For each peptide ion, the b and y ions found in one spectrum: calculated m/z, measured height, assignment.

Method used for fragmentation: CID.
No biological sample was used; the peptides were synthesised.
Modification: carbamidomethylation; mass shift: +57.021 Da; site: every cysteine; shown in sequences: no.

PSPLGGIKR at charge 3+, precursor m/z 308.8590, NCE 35
* 185.092/10.0% <b2>
* 303.214/10.0% <y2>
* 322.216/2.0% <y6++>
* 370.742/100.0% <y7++>

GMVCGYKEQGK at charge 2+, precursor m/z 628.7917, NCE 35
* 189.069/5.0% <b2>
* 204.134/5.0% <y2>
* 288.138/8.0% <b3>
* 332.193/9.0% <y3>
* 448.168/3.0% <b4>
* 461.235/11.0% <y4>
* 485.227/72.0% <y8++>
* 505.190/2.0% <b5>
* 534.761/100.0% <y9++>
* 589.330/22.0% <y5>
* 600.281/12.0% <y10++>
* 668.253/8.0% <b6>
* 752.394/14.0% <y6>
* 796.348/2.0% <b7>
* 809.415/63.0% <y7>
* 925.391/18.0% <b8>
* 969.446/56.0% <y8>
* 1053.449/14.0% <b9>
* 1068.514/14.0% <y9>
* 1110.471/5.0% <b10>

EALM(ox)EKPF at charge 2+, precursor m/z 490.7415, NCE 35
* 166.086/4.0% <y1>
* 201.087/4.0% <b2>
* 263.139/63.0% <y2>
* 314.171/2.0% <b3>
* 334.160/15.0% <y5++>
* 391.234/100.0% <y3>
* 408.202/13.0% <b7++>
* 426.220/4.0% <y7++>
* 461.206/3.0% <b4>
* 520.277/45.0% <y4>
* 590.249/2.0% <b5>
* 667.312/25.0% <y5>
* 718.344/8.0% <b6>
* 780.396/7.0% <y6>
* 815.397/2.0% <b7>

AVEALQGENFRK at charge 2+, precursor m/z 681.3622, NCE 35
* 300.155/19.4% <b3>
* 303.214/3.1% <y2>
* 371.193/32.6% <b4>
* 439.728/6.1% <y7++>
* 450.282/8.2% <y3>
* 484.277/22.4% <b5>
* 496.270/14.3% <y8++>
* 531.788/42.8% <y9++>
* 564.325/39.8% <y4>
* 596.309/66.3% <y10++>
* 608.309/4.1% <b11++>
* 612.335/9.2% <b6>
* 645.844/14.3% <y11++>
* 669.357/4.1% <b7>
* 693.368/12.2% <y5>
* 750.389/100.0% <y6>
* 798.399/3.1% <b8>
* 878.448/89.8% <y7>
* 912.442/3.1% <b9>
* 991.532/33.7% <y8>
* 1059.510/4.1% <b10>
* 1062.569/15.3% <y9>
* 1191.612/13.3% <y10>
* 1215.612/12.2% <b11>

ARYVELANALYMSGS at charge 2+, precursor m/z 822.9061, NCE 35
* 250.103/2.0% <y3>
* 381.144/17.0% <y4>
* 391.209/3.0% <b3>
* 459.246/1.0% <b8++>
* 490.277/10.0% <b4>
* 494.764/4.0% <b9++>
* 544.207/38.0% <y5>
* 551.306/5.0% <b10++>
* 619.320/23.0% <b5>
* 632.838/25.0% <b11++>
* 657.291/22.0% <y6>
* 698.358/34.0% <b12++>
* 728.328/14.0% <y7>
* 732.404/35.0% <b6>
* 741.874/43.0% <b13++>
* 770.385/22.0% <b14++>
* 787.388/2.0% <y14++>
* 803.441/28.0% <b7>
* 842.371/13.0% <y8>
* 913.408/14.0% <y9>
* 917.484/22.0% <b8>
* 988.521/41.0% <b9>
* 1026.492/10.0% <y10>
* 1101.605/100.0% <b10>
* 1155.535/8.0% <y11>
* 1254.604/1.0% <y12>
* 1264.668/71.0% <b11>
* 1395.709/26.0% <b12>
* 1417.667/1.0% <y13>
* 1482.741/2.0% <b13>